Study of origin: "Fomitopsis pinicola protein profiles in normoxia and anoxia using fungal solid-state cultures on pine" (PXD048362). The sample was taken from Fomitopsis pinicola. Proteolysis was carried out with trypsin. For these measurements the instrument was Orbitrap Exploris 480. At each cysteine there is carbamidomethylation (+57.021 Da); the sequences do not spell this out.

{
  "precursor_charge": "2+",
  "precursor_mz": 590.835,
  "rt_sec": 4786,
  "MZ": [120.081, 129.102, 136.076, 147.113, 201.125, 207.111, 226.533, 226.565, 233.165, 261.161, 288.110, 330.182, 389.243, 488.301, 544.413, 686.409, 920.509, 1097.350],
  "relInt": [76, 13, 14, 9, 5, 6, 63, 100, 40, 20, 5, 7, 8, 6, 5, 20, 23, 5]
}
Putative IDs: {"FLSFPTVLEK": "99%"}
Modified residues: none
Monoisotopic mass: 1179.6540 Da
Share of listed intensity explained: 53%
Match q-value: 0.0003
Residues the ladder does not order: F1-L2, S3-F4, P5-T6, L8-E9
Marked peaks:
120.081  imm(F)
129.102  y1-H2O
147.113  y1
201.125  LS internal
233.165  a2
261.161  b2
330.182  b3-H2O
389.243  y3
488.301  y4
686.409  y6
920.509  y8